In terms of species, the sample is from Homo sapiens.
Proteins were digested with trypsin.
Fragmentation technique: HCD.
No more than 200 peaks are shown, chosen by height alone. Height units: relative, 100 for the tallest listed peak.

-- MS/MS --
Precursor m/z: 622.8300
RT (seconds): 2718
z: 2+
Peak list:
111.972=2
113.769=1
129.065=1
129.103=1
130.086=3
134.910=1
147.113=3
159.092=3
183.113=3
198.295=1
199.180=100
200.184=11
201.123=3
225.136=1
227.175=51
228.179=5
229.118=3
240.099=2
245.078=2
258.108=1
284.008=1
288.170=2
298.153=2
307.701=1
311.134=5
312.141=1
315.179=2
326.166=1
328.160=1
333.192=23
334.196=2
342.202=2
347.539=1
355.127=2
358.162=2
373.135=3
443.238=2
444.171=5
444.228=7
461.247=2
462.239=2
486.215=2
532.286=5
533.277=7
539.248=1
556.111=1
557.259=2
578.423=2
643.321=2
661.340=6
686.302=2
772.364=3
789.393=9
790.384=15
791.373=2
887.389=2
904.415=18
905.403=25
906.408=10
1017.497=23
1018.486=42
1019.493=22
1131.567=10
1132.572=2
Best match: ILLDEQ(deam)AQWK
P(correct): 95%
Mods: deamidation on Q6
Elemental formula: C57H89N13O18
Matched intensity: 76%
Cleavages seen: 9 of 9
Protein match: Intercellular adhesion molecule 2 (ICAM2, P13598)
Organism: Homo sapiens
Peak assignments: [(129.10, "y(1)-H2O"), (130.09, "y(1)-NH3"), (147.11, "y(1)"), (159.09, "immonium W"), (199.18, "a(2)"), (200.18, "a(2) M+1"), (201.12, "LD-CO internal"), (227.18, "b(2)"), (228.18, "b(2) M+1"), (229.12, "LD internal"), (245.08, "DE internal"), (333.19, "y(2)"), (334.20, "y(2) M+1"), (342.20, "LLD internal"), (358.16, "LDE internal"), (443.24, "y(3)-H2O"), (444.23, "y(3)-NH3"), (461.25, "y(3)"), (532.29, "y(4)"), (661.34, "y(5)"), (772.36, "y(6)-H2O"), (790.38, "y(6)"), (887.39, "y(7)-H2O"), (905.40, "y(7)"), (906.41, "y(7) M+1"), (1018.49, "y(8)"), (1019.49, "y(8) M+1"), (1131.57, "y(9)"), (1132.57, "y(9) M+1")]